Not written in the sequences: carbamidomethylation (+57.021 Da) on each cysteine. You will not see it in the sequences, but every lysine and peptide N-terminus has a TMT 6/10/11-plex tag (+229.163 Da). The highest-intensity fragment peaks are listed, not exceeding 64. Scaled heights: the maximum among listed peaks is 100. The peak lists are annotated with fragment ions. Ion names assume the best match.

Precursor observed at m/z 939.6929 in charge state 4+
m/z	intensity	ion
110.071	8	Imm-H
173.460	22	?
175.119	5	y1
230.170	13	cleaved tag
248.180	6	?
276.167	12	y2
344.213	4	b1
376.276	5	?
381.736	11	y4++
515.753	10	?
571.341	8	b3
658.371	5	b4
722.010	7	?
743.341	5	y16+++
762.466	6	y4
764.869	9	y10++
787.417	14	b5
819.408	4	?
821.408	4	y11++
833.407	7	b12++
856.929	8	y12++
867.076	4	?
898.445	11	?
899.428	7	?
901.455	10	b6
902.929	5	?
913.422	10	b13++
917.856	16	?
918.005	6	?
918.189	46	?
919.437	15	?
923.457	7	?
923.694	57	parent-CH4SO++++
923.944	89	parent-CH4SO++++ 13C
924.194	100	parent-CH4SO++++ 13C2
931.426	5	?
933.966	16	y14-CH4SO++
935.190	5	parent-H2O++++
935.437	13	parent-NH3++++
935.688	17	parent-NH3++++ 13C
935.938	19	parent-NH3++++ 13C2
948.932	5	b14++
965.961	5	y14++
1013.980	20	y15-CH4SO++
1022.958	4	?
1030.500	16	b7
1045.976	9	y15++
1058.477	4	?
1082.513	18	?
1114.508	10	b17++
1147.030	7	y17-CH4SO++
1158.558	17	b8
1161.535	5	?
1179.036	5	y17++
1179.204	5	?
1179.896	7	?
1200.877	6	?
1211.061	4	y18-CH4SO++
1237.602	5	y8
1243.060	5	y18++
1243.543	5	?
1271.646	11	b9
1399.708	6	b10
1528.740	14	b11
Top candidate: NLNSENEQLQEHCAM[Oxidation]AIYQCAEDKETR
Conf.: 0.99
Modifications: oxidation on M15
Chemical formula: C148[13C]8H249N43[15N]2O56S3
Error: +0.9 ppm
Cleavages seen: 20 of 26
Source protein: Outer dynein arm-docking complex subunit 2 (ODAD2, Q5T2S8)
Species: Homo sapiens
Observed mass: 3754.742 Da
Order not shown by the fragments: L2-N3, Y18-Q19, C20-D23, K24-E25

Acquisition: Taxonomy: Homo sapiens. Experimental condition: material: sperm from semen; clinical group: normal. Proteolysis was carried out with trypsin. How were the spectra acquired? On Orbitrap Fusion, using HCD.